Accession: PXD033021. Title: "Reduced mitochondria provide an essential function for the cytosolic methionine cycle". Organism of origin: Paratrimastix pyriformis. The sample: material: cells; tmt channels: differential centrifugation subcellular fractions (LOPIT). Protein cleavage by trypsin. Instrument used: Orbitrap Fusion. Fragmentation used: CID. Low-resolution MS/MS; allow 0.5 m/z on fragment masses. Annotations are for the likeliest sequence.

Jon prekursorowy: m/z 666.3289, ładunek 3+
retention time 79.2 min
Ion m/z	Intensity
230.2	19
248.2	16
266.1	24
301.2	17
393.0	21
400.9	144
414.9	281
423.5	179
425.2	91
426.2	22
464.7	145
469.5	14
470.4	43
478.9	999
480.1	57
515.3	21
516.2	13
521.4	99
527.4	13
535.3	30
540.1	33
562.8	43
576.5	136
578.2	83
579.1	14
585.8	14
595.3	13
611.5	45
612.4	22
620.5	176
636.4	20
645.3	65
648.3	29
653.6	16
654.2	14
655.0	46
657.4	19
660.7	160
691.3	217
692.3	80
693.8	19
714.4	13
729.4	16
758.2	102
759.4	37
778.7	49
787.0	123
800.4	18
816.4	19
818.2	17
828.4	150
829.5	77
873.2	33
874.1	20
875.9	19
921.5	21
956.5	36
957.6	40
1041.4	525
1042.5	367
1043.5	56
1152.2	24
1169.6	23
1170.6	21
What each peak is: 425.2: y3 +SYR; 540.1: y4 +D; 758.2: y6 +FA; 873.2: y7 +D; 1041.4: y9 +PA; 521.4: y9(2+); 1169.6: y10 +Q; 393.0: b1 +(+229.16)-Y; 578.2: b3 +AN; 691.3: b4 +L; 828.4: b5 +H; 414.9: b5(2+); 956.5: b6 +Q; 478.9: b6(2+); 562.8: b8(2+) +PA; 620.5: b9(2+) +D; 787.0: b12(2+) +FAD; 576.5: y10-H2O(2+); 660.7: precursor-H2O(3+); 426.2: y3 13C; 579.1: b3 13C; 692.3: b4 13C; 759.4: y6 13C; 829.5: b5 13C; 874.1: y7 13C; 1042.5: y9 13C; 1170.6: y10 13C
First choice: (+229.16)-YANLHQPADFADSYR
Probability correct: 0.99
Runners-up: none found
PTMs: a TMT 6/10/11-plex tag on the N-terminus | Elemental formula: C87[13C]4H130N23[15N]O27 | Error: +0.3 ppm | Explained intensity: 75% | Bonds covered: 9 of 14 | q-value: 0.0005 | From protein: MYND-type domain-containing protein (PAPYR_4119, A0ABQ8UKJ1) | Residues: 48-62 | Taxon: Paratrimastix pyriformis | Neutral mass: 1995.965 Da | Order not shown by the fragments: A2-N3, P7-A8, F10-A11, S13-R15